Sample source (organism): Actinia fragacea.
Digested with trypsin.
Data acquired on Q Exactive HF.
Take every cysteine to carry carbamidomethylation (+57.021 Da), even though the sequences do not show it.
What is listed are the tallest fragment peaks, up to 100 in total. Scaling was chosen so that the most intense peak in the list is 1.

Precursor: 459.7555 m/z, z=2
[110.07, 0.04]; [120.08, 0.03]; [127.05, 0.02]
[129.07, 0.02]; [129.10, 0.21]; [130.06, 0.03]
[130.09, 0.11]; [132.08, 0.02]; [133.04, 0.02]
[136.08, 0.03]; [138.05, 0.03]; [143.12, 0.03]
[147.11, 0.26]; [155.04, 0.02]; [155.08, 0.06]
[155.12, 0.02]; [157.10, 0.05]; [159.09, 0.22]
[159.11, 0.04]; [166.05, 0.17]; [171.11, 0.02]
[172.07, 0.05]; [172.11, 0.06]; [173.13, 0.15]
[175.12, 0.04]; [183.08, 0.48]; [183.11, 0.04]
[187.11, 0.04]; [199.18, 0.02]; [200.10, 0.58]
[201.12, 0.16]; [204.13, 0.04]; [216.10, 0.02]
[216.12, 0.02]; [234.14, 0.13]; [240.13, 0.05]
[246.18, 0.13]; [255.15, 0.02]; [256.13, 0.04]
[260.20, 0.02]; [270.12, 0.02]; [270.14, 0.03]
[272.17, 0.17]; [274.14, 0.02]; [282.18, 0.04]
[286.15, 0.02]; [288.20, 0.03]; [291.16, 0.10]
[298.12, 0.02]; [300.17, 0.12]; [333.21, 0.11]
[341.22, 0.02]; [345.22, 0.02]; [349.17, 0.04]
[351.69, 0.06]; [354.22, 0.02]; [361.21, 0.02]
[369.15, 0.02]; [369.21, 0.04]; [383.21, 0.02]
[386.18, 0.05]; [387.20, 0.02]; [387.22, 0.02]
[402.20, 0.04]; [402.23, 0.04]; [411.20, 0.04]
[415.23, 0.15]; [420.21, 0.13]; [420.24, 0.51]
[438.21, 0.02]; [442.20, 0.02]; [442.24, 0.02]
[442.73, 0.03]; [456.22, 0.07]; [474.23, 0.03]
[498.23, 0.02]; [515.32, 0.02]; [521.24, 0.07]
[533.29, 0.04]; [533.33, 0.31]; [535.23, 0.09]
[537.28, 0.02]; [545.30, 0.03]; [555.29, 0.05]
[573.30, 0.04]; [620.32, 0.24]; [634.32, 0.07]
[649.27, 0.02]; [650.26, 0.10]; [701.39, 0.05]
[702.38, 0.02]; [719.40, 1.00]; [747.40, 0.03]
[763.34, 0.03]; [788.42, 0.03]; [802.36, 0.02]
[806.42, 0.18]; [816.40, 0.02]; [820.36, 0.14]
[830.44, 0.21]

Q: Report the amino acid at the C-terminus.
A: Lysine (K).

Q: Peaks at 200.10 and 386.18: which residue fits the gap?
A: Observed difference: 186.08. Matching residue: tryptophan (W). Residue mass: 186.08.

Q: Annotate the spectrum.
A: 147.11 -> y1, 246.18 -> y2, 333.21 -> y3, 420.24 -> y4, 533.33 -> y5, 719.40 -> y6, 200.10 -> b2, 386.18 -> b3, 129.10 -> y1-H2O, 130.09 -> y1-NH3, 402.23 -> y4-H2O, 515.32 -> y5-H2O, 701.39 -> y6-H2O, 702.38 -> y6-NH3, 351.69 -> y6-NH3++, 830.44 -> y7-NH3, 415.23 -> y7-H2O++, 183.08 -> b2-NH3, 369.15 -> b3-NH3, 172.11 -> a2, 159.11 -> internal-SV-CO, 173.13 -> internal-IS-CO, 183.11 -> internal-IS-H2O, 187.11 -> internal-SV, 201.12 -> internal-IS, 256.13 -> internal-SSV-H2O, 272.17 -> internal-WI-CO, 274.14 -> internal-SSV, 300.17 -> internal-WI, 387.20 -> internal-WIS, 387.22 -> internal-ISSV, 474.23 -> internal-WISS, 159.09 -> imm W

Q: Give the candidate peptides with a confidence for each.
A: {"AQWISSVK": 0.99}

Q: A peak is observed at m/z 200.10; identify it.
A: It is b2 at m/z 200.10: the first 2 residues (AQ), charge 1+.